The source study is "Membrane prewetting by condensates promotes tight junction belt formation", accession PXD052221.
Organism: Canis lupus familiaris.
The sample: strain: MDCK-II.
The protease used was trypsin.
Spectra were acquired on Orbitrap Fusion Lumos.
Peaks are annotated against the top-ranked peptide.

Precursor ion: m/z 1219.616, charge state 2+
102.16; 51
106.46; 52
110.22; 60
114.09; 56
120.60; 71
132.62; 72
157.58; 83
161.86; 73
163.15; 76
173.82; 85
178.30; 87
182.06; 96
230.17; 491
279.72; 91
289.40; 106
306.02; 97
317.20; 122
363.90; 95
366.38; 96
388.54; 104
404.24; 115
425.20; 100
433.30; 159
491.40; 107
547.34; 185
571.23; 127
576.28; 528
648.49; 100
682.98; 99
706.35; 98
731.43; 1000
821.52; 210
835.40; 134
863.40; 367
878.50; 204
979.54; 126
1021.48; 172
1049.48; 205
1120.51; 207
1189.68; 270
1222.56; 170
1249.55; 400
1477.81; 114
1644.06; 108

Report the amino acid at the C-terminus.
That is lysine (K).

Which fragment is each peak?
y2 +GK(tmt) at 433.30, y4 +GG at 547.34, y6 +PS at 731.43, y7 +F at 878.50, y8 +T at 979.54, y10 +PI at 1189.68, b1 +(tmt)-S at 317.20, b2 +S at 404.24, b4 +GD at 576.28, b7 +GTE at 863.40, b8 +W at 1049.48, b9 +A at 1120.51, b10 +E at 1249.55, a7 at 835.40, a8 at 1021.48, whole tag at 230.17

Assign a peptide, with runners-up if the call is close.
(tmt)-SSGDGTEWAEPITFPSGGGK(tmt) 0.99

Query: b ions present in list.
b1, b2, b4, b7, b8, b9 and b10.